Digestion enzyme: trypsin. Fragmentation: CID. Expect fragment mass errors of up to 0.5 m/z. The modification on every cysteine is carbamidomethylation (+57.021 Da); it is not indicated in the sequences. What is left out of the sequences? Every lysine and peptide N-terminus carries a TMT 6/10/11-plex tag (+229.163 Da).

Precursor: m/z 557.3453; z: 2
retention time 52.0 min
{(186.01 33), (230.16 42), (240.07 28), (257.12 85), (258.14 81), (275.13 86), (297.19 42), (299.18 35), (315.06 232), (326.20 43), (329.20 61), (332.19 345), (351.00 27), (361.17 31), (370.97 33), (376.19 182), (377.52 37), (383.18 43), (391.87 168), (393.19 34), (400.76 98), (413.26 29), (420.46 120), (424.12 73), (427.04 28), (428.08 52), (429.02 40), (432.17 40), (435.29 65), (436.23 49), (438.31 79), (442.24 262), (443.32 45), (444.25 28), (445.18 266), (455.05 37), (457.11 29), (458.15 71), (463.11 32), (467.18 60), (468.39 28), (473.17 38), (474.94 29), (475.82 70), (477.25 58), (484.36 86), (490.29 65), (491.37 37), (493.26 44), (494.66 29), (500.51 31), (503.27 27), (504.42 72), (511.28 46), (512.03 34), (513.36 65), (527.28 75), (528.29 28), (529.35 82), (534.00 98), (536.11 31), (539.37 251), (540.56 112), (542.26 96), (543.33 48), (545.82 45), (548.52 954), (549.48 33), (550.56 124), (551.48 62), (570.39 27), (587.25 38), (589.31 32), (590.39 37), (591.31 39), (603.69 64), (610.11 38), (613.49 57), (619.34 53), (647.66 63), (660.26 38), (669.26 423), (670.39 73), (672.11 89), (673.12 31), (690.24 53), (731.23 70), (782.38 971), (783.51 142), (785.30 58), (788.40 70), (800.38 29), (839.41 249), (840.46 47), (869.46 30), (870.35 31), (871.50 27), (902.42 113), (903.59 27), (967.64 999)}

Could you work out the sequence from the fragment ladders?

Since the precursor at m/z 557.3453 has charge 2+, its neutral mass is 1112.676 Da.

Start at 19.018 (water plus a proton) and follow the y series from the C-terminus:
y2 275.13: +256.11 = perhaps Q + Q
y3 332.19: +57.06 = G
y4 445.18: +112.99 = L/I
y6 672.11: +226.93 = possibly A + R, or L/I + N, or Q + V (order not shown)
y7 785.30: +113.19 = L/I
What is left from the last y ion to MH+: 328.38 = V with the terminal +229.16

b series from the N-terminal end, starting value H+ (1.007):
b1 329.20: +328.19 = V with the terminal +229.16
b2 442.24: +113.04 = L/I
b4 669.26: +227.02 = possibly A + R, or L/I + N, or Q + V (order not shown)
b5 782.38: +113.12 = L/I
b6 839.41: +57.03 = G
b7 967.64: +128.23 = Q
The last b ion falls 128.03 short of MH+ minus water, which corresponds to Q

Result: VL(227.02 Da)LGQQ, incomplete where a mass is shown. L stands for leucine or isoleucine, which have the same mass.

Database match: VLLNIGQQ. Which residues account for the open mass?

The gap of 227.02 is LN, calculated 227.127.
Peptide mass: 1112.676 Da (calculated).

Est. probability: 99%
Interpreted peaks:
257.12  y2-H2O+
275.13  y2+
315.06  y3-NH3+
329.20  b1+
332.19  y3+
442.24  b2+
443.32  b2+ isotope
445.18  y4+
527.28  a3+
542.26  y5-NH3+
548.52  precursor-H2O++
669.26  b4+
670.39  b4+ isotope
672.11  y6+
673.12  y6+ isotope
782.38  b5+
783.51  b5+ isotope
785.30  y7+
839.41  b6+
840.46  b6+ isotope
967.64  b7+